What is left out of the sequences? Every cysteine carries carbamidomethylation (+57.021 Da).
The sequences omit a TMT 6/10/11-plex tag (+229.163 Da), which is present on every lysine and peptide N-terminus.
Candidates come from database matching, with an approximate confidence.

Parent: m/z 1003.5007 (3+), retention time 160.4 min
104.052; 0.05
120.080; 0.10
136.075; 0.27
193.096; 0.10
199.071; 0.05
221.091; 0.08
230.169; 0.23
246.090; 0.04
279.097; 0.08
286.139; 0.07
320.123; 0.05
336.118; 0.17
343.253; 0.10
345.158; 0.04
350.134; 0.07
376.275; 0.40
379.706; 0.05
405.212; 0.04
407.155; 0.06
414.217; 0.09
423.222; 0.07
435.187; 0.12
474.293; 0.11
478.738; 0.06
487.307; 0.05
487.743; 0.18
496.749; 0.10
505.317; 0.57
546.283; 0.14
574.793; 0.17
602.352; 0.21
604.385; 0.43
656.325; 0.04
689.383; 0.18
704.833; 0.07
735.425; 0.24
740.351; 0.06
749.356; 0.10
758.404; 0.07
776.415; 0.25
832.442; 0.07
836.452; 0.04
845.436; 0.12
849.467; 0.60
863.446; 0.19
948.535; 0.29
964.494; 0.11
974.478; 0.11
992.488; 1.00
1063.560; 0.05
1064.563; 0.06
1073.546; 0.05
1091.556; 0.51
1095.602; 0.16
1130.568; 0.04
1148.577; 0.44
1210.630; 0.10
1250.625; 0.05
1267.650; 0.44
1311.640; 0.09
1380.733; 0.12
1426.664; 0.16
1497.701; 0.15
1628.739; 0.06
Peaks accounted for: y1 = 376.28, y2 = 505.32, y3 = 604.39, y4 = 735.43, y5 = 849.47, y6 = 948.54, y7 = 1095.60, y8 = 1210.63, y9 = 1267.65, y10 = 1380.73, b1 = 343.25, b2 = 474.29, b3 = 602.35, b4 = 689.38, b5 = 776.42, b6 = 863.45, b7 = 992.49, b8 = 1091.56, b9 = 1148.58, b10 = 1311.64, b11 = 1426.66, b12 = 1497.70, b13 = 1628.74, y2-H2O = 487.31, y5-NH3 = 832.44, y9-NH3 = 1250.63, b5-H2O = 758.40, b6-H2O = 845.44, b7-H2O = 974.48, b8-H2O = 1073.55, b9-H2O = 1130.57, a7 = 964.49, a8 = 1063.56, int. GY-CO = 193.10, int. GY = 221.09, int. NM = 246.09, int. YD = 279.10, int. EVG = 286.14, int. GDF = 320.12, int. GYD = 336.12, int. VNM = 345.16, int. YDA = 350.13, int. GYDA = 407.16, int. VGYD = 435.19, M immonium = 104.05, F immonium = 120.08, Y immonium = 136.08, whole tag = 230.17, a8 isotope = 1064.56
Candidate peptides:
* IMQSSSEVGYDAMLGDFVNMVEK 0.99
Modifications: only the fixed ones
Share of listed intensity explained: 88%
Bond coverage: 22 of 22

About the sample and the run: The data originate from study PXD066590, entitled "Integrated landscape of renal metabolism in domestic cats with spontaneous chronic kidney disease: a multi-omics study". In terms of species, the sample is from Felis catus. Tissue bead-beaten in RIPA, spiked with beta-lactoglobulin, reduced, alkylated, acetone precipitated, trypsin/Lys-C digested, TMT 6-plex labelled, pooled, RP and SCX cleaned; nanoLC-MS/MS on Orbitrap Fusion Lumos, three injections per TMT set. Digestion of the proteins employed trypsin. Instrument of acquisition: Orbitrap Fusion Lumos.